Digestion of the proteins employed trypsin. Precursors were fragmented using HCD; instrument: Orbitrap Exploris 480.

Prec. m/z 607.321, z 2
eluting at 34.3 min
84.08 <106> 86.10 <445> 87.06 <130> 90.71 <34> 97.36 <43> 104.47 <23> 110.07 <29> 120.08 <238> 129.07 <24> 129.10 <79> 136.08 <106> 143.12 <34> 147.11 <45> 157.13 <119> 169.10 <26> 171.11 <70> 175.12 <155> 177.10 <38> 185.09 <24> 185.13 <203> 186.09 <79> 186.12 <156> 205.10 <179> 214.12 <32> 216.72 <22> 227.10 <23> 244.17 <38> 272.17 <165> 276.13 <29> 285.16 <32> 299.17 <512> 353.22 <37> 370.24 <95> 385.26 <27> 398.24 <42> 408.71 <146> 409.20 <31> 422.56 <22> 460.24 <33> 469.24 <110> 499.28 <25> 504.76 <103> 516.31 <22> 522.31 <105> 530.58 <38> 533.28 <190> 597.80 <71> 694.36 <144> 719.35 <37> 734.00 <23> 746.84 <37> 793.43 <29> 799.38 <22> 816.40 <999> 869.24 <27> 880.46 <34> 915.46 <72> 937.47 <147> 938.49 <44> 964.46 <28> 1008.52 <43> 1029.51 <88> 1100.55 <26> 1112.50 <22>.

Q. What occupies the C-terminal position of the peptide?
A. That is arginine (R).

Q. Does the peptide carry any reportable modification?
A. No modifications to list.

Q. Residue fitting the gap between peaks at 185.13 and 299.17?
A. Gap: 114.04 | Match: asparagine (N) | Residue mass: 114.04

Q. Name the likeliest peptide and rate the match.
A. IANVPADQVMR
How sure: confident, 99%

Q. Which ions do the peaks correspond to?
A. L/I immonium at 86.10, N immonium at 87.06, a_2 at 157.13, int. PA at 169.10, y_1 at 175.12, b_2 at 185.13, int. AN at 186.09, int. NV-CO at 186.12, int. NV at 214.12, int. ANV at 285.16, b_3 at 299.17, a_4 at 370.24, b_4 at 398.24, y_7 2+ at 408.71, y_4 at 533.28, y_6 at 719.35, y_7-NH3 at 799.38, y_7 at 816.40, y_8 at 915.46, y_9 at 1029.51, y_10 at 1100.55
Probably mixed in: FGAGSVGDHLPR (2+), giving b_2 at 205.10, y_2 at 272.17, b_3 at 276.13, y_3 at 385.26, y_4 at 522.31, y_6 at 694.36, y_7 at 793.43, y_8 at 880.46, y_10 at 1008.52